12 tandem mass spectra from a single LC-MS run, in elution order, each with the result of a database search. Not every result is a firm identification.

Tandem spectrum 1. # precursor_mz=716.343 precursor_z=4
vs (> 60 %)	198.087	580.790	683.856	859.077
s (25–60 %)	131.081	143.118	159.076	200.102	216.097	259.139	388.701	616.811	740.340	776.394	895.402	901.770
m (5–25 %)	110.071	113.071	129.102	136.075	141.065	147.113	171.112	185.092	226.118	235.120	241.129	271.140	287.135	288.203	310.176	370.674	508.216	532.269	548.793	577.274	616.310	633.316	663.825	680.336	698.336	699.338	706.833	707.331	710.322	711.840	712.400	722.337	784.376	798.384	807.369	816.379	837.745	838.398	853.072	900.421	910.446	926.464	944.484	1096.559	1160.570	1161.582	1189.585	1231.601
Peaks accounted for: 147.113: y1; 776.394: y8; 388.701: y8 2+; 944.484: y10; 1189.585: y13; 663.825: y14 2+; 699.338: y15 2+; 859.077: y29 3+; 901.770: y31 3+; 159.076: b2; 216.097: b3; 287.135: b4; 807.369: b9; 577.274: b21 3+; 853.072: b30 3+; 129.102: y1-H2O; 712.400: y8-CH4SO; 141.065: b2-H2O; 198.087: b3-H2O; 131.081: a2; 259.139: a4; 711.840: precursor-NH3 4+; 226.118: GAP internal; 110.071: Imm-H
Leading candidate: GTGAPQGTHGGAGTAGVSAHGSTPAPM[Oxidation]GGISAK picked at isotope +1
Confidence: 0.70
Not ruled out: GTGAPQ[Deamidated]GTHGGAGTAGVSAHGSTPAPM[Oxidation]GGISAK, 0.15
Either deamidation, or the instrument picked a heavier isotope.

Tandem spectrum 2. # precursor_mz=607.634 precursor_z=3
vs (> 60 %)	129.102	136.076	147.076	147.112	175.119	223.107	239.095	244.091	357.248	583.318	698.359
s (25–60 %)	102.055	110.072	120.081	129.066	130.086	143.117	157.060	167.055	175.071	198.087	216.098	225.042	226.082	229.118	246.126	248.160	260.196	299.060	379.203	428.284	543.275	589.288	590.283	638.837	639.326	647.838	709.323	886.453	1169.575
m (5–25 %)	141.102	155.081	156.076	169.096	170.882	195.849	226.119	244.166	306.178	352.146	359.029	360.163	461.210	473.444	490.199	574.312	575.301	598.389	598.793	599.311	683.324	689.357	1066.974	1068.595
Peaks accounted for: 147.112: y1; 260.196: y2; 357.248: y3; 428.284: y4; 598.389: y6; 583.318: y12 2+; 647.838: y13 2+; 698.359: y14 2+; 175.071: b2; 129.102: y1-H2O; 130.086: y1-NH3; 574.312: y12-H2O 2+; 638.837: y13-H2O 2+; 639.326: y13-NH3 2+; 689.357: y14-H2O 2+; 157.060: b2-H2O; 244.091: b3-H2O; 147.076: a2; 141.102: AP-CO internal; 169.096: AP internal; 198.087: TN-H2O internal; 216.098: TN internal; 352.146: SYT internal; 102.055: Imm-E; 110.072: Imm-H; 136.076: Imm-Y
Leading candidate: SSSYTEGTTNGHAVAPLK picked at isotope +1
Confidence: 0.99
Not ruled out: n/a

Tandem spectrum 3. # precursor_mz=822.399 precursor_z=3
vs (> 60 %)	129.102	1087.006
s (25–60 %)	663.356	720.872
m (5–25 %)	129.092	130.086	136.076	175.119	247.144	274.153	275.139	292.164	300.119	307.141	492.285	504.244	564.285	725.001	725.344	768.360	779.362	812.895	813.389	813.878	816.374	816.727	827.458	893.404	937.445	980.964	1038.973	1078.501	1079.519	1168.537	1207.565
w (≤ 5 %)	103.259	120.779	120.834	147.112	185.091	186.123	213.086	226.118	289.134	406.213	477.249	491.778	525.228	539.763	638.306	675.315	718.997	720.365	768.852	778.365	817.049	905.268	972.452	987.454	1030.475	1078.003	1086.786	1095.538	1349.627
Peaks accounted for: 147.112: y1; 307.141: y2; 406.213: y3; 477.249: y4; 564.285: y5; 663.356: y6; 778.365: y7; 893.404: y8; 1078.501: y10; 539.763: y10 2+; 1207.565: y11; 1349.627: y13; 675.315: y13 2+; 768.360: y15 2+; 937.445: y18 2+; 980.964: y19 2+; 1087.006: y21 2+; 725.001: y21 3+; 1168.537: y22 2+; 779.362: y22 3+; 292.164: b2; 504.244: b4; 816.374: b7; 1079.519: b21 2+; 129.102: y1-H2O; 130.086: y1-NH3; 289.134: y2-H2O; 972.452: y19-NH3 2+; 1078.003: y21-H2O 2+; 274.153: b2-H2O; 275.139: b2-NH3; 185.091: SP internal; 186.123: GK internal; 213.086: PD internal; 226.118: PQ internal; 300.119: PDS internal; 525.228: PDSPQ internal; 136.076: Imm-Y
Leading candidate: KYPDSPQIGEAAEGKDDVSAVC[Carbamidomethyl]K picked at isotope +1
Confidence: 0.90
Not ruled out: n/a

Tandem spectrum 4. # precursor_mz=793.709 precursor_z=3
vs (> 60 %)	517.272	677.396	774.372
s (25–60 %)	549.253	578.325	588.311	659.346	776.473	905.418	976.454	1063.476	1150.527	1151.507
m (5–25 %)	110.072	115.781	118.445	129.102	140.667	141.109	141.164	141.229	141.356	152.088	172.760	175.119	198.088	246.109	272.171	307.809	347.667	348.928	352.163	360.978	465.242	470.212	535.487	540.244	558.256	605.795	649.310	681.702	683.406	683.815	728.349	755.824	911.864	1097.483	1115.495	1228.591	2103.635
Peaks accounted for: 175.119: y1; 517.272: y5; 588.311: y6; 659.346: y7; 774.372: y8; 905.418: y9; 976.454: y10; 1063.476: y11; 1150.527: y12; 1115.495: b13; 558.256: b13 2+; 1228.591: b14; 198.088: b3-H2O; 1097.483: b13-H2O; 549.253: b13-H2O 2+; 605.795: b14-H2O 2+; 649.310: b15-H2O 2+; 728.349: b17-H2O 2+; 246.109: SSA internal
Leading candidate: ASGGADRGPGTTSISSAMDAAPSSAR picked at isotope +1
Confidence: 0.90
Not ruled out: n/a

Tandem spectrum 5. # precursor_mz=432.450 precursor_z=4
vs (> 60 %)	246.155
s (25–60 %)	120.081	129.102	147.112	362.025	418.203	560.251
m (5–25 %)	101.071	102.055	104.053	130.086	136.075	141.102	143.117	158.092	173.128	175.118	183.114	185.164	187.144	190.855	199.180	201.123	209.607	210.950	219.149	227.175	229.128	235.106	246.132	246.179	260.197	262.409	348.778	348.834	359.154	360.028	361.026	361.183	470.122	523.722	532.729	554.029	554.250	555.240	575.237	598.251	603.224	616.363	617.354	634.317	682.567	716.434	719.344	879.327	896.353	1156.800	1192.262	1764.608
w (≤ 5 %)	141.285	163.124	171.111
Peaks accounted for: 175.118: y1; 246.155: y2; 361.183: y3; 418.203: y4; 209.607: y4 2+; 719.344: y7; 359.154: b3; 603.224: b5; 879.327: b7; 532.729: b9 2+; 598.251: b10 2+; 158.092: y1-NH3; 229.128: y2-NH3; 523.722: b9-H2O 2+; 102.055: Imm-E; 104.053: Imm-M; 120.081: Imm-F
Leading candidate: KDDEDEFKGMLGDAR picked at isotope +1
Confidence: 0.99
Not ruled out: n/a

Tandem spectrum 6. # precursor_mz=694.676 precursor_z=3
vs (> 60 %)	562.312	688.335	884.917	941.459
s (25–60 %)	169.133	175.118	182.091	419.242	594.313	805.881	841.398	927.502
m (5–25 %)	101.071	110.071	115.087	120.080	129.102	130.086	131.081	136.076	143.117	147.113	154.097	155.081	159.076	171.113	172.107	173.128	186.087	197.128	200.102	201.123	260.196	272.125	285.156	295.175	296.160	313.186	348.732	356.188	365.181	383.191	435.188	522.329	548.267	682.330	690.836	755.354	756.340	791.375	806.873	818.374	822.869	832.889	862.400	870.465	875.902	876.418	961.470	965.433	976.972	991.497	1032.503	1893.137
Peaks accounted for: 175.118: y1; 419.242: y3; 690.836: y11 2+; 755.354: y12 2+; 805.881: y13 2+; 841.398: y14 2+; 884.917: y15 2+; 941.459: y16 2+; 976.972: y17 2+; 200.102: b2; 313.186: b3; 832.889: y14-NH3 2+; 875.902: y15-H2O 2+; 182.091: b2-H2O; 295.175: b3-H2O; 296.160: b3-NH3; 383.191: b4-NH3; 101.071: a1; 172.107: a2; 688.335: precursor-H2O 3+; 131.081: SA-CO internal; 159.076: SA internal; 173.128: LS-CO internal; 201.123: LS internal; 136.076: Imm-Y
Leading candidate: QALSATEQQAAYREDMLR picked at isotope +1
Confidence: 0.99
Not ruled out: n/a

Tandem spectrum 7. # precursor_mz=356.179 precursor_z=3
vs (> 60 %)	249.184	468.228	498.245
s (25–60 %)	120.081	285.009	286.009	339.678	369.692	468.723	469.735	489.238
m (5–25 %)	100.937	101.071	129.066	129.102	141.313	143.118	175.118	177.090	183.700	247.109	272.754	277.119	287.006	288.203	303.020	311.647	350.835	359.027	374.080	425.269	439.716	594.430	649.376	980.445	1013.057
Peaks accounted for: 175.118: y1; 288.203: y2; 369.692: y6 2+; 469.735: y8 2+; 498.245: y9 2+; 129.066: b2; 489.238: y9-H2O 2+; 101.071: a2
Leading candidate: AGAEALVELR, carrying a calcium ion in place of two protons (+37.947 Da) at an undetermined site
Confidence: 0.90
Not ruled out: n/a

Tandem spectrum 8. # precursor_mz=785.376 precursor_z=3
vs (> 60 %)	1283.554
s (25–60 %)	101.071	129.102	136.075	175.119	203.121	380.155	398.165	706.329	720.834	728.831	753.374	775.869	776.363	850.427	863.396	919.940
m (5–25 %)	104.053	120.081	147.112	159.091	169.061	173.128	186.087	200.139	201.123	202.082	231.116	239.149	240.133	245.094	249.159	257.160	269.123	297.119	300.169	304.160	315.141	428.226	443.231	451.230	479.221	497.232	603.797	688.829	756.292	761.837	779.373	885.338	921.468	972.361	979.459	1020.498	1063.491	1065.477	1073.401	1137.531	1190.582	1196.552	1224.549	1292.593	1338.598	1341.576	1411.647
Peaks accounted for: 175.119: y1; 304.160: y2; 756.292: y5; 885.338: y6; 972.361: y7; 1073.401: y8; 1283.554: y10; 1411.647: y11; 706.329: y11 2+; 863.396: y13 2+; 919.940: y14 2+; 761.837: y12-NH3 2+; 169.061: b2-H2O; 297.119: b3-H2O; 398.165: b4-H2O; 497.232: b5-H2O; 779.373: precursor-NH3 3+; 428.226: IWQ internal; 101.071: Imm-Q; 136.075: Imm-Y; 159.091: Imm-W
Leading candidate: EGQTVIWQKPLTSEC[Carbamidomethyl]YEER picked at isotope +1
Confidence: 0.99
Not ruled out: n/a

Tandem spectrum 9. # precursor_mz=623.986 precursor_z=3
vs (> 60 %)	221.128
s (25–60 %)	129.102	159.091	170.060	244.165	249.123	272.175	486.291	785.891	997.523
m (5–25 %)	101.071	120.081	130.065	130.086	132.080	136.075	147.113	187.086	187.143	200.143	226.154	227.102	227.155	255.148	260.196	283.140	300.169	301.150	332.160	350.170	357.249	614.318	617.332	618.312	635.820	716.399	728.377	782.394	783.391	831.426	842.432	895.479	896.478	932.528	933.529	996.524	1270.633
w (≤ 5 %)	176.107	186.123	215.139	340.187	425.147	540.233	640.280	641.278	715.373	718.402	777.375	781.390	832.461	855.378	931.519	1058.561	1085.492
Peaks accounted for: 147.113: y1; 260.196: y2; 486.291: y4; 617.332: y5; 716.399: y6; 831.426: y7; 1058.561: y9; 1270.633: y11; 635.820: y11 2+; 728.377: y13 2+; 785.891: y14 2+; 842.432: y15 2+; 300.169: b2; 129.102: y1-H2O; 130.086: y1-NH3; 777.375: y14-NH3 2+; 272.175: a2; 618.312: precursor-NH3 3+; 301.150: N[Deamidated]GK internal; 340.187: PEL internal; 159.091: Imm-W
Leading candidate: WIN[Deamidated]GKPDNLDVMPELK
Confidence: 0.90
Not ruled out: n/a

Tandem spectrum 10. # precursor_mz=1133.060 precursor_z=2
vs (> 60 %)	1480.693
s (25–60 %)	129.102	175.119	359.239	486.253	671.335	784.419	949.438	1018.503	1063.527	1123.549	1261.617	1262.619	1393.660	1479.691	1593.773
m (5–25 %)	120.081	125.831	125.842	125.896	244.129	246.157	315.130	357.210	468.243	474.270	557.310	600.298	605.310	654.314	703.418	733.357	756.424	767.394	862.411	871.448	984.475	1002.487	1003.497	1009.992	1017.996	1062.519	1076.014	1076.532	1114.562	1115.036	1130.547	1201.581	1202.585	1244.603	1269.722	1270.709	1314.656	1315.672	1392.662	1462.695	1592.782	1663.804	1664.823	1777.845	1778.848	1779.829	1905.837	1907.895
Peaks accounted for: 175.119: y1; 246.157: y2; 359.239: y3; 474.270: y4; 605.310: y5; 733.357: y6; 862.411: y7; 949.438: y8; 1062.519: y9; 1261.617: y11; 1392.662: y12; 1479.691: y13; 1592.782: y14; 1663.804: y15; 1777.845: y16; 1017.996: y18 2+; 357.210: b3; 486.253: b4; 600.298: b5; 671.335: b6; 784.419: b7; 871.448: b8; 1002.487: b9; 1130.547: b10; 1201.581: b11; 1314.656: b12; 1244.603: y11-NH3; 468.243: b4-H2O; 654.314: b6-NH3; 767.394: b7-NH3; 984.475: b9-H2O; 756.424: a7; 1123.549: precursor-NH3 2+; 244.129: DK internal; 315.130: ENA internal; 1003.497: b9 iso1; 1018.503: y18 2+ iso1; 1063.527: y9 iso1; 1202.585: b11 iso1; 1262.619: y11 iso1; 1393.660: y12 iso1; 1480.693: y13 iso1; 1593.773: y14 iso1; 1778.848: y16 iso1
Leading candidate: IDKENALSMQALSEQMDLAR picked at isotope +2
Confidence: 0.99
Not ruled out: n/a

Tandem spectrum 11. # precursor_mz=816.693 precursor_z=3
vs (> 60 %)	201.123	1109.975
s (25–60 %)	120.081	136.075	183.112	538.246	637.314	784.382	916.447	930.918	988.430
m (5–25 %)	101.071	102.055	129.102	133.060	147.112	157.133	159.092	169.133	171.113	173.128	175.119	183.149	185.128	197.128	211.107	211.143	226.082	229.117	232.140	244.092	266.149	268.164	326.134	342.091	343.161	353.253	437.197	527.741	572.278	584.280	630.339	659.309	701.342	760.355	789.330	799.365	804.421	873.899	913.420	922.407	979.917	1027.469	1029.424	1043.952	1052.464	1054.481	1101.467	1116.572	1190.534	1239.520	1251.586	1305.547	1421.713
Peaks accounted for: 175.119: y1; 437.197: y3; 538.246: y4; 637.314: y5; 784.382: y6; 913.420: y7; 1027.469: y8; 1190.534: y9; 1305.547: y10; 873.899: y14 2+; 930.918: y15 2+; 988.430: y16 2+; 1052.464: y17 2+; 1109.975: y18 2+; 229.117: b2; 1029.424: b9; 922.407: y15-NH3 2+; 979.917: y16-NH3 2+; 1043.952: y17-NH3 2+; 1101.467: y18-NH3 2+; 211.107: b2-H2O; 326.134: b3-H2O; 1239.520: b11-H2O; 102.055: a1; 201.123: a2; 244.092: DQ internal; 343.161: VDQ internal; 101.071: Imm-Q; 120.081: Imm-F; 136.075: Imm-Y
Leading candidate: EVDQDNDGRIDYNEFVTMMR picked at isotope +1
Confidence: 0.99
Not ruled out: n/a

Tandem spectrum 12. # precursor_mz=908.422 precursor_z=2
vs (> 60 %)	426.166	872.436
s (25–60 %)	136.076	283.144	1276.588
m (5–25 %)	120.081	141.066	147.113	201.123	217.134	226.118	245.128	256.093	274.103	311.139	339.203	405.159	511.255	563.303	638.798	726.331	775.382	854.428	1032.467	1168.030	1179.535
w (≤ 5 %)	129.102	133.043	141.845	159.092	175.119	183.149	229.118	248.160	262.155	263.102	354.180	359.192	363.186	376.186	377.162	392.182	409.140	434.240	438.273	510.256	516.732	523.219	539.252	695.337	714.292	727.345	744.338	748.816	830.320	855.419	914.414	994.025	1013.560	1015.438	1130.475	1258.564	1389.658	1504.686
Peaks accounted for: 147.113: y1; 363.186: y3; 563.303: y5; 775.382: y7; 872.436: y8; 1032.467: y9; 516.732: y9 2+; 1179.535: y10; 1276.588: y11; 638.798: y11 2+; 1389.658: y12; 695.337: y12 2+; 1504.686: y13; 311.139: b2; 426.166: b3; 539.252: b4; 129.102: y1-H2O; 854.428: y8-H2O; 1015.438: y9-NH3; 744.338: y13-NH3 2+; 283.144: a2; 511.255: a4; 201.123: SL internal; 217.134: PF-CO internal; 229.118: DL internal; 245.128: PF internal; 263.102: FD internal; 376.186: FDL internal; 405.159: PFC[Carbamidomethyl] internal; 510.256: PPDSL internal; 714.292: PFC[Carbamidomethyl]PPD internal; 120.081: Imm-F; 133.043: Imm-C(cam); 136.076: Imm-Y
Leading candidate: YFDLPFC[Carbamidomethyl]PPDSLSEK picked at isotope +1
Confidence: 0.99
Not ruled out: n/a

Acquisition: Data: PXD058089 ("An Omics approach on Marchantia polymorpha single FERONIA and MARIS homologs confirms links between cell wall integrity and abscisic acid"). Sample: Marchantia polymorpha. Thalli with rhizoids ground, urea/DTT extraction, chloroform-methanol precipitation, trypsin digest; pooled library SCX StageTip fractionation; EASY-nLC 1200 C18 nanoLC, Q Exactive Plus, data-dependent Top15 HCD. Recorded for this sample: run type: fraction series; material: thallus with rhizoids; pooled conditions: Tak-1, Tak-2, Mpfer-1, Mpmri-1; extract: strong cation exchange fractionation; fraction: SCX fraction 7. Protease for the digest: trypsin. Spectra from Q Exactive Plus, fragmentation method HCD.